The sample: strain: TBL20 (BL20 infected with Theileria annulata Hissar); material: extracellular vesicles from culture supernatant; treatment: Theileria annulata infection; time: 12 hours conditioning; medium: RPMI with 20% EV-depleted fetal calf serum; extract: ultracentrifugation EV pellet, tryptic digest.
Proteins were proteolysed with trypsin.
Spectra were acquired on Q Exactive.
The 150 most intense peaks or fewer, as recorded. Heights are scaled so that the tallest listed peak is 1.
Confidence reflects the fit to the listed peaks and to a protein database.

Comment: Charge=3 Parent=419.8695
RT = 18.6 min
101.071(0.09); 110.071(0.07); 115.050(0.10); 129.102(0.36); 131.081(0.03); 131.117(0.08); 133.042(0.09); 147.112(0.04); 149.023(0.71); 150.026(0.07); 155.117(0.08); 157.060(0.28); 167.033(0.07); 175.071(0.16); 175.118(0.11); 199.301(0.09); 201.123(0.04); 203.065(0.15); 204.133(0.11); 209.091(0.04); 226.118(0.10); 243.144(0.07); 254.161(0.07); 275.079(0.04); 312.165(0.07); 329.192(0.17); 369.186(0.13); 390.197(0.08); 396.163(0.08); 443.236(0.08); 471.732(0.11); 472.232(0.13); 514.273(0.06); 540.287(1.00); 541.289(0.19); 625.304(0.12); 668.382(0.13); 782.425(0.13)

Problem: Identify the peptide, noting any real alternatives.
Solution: SDLC(+57.02)NKPNPGR
Posterior probability: 0.99
Runners-up: none

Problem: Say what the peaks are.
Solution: 133.04 -> immonium C(cam) | 175.07 -> a2 | 175.12 -> y1 | 203.07 -> b2 | 243.14 -> int. NK | 275.08 -> int. C(+57.02)N | 312.17 -> y3-NH3 | 329.19 -> y3 | 443.24 -> y4 | 471.73 -> y8^2 | 472.23 -> y8^2 isotope | 540.29 -> y5 | 541.29 -> y5 isotope | 668.38 -> y6 | 782.43 -> y7

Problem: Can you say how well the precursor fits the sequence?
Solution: Compared with the calculated m/z (419.8717), the error amounts to -5.2 ppm.

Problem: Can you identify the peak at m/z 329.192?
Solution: Assignment for m/z 329.192: y3, i.e. the last 3 residues (PGR), charge 1+.

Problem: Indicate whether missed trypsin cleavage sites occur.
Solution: There are none.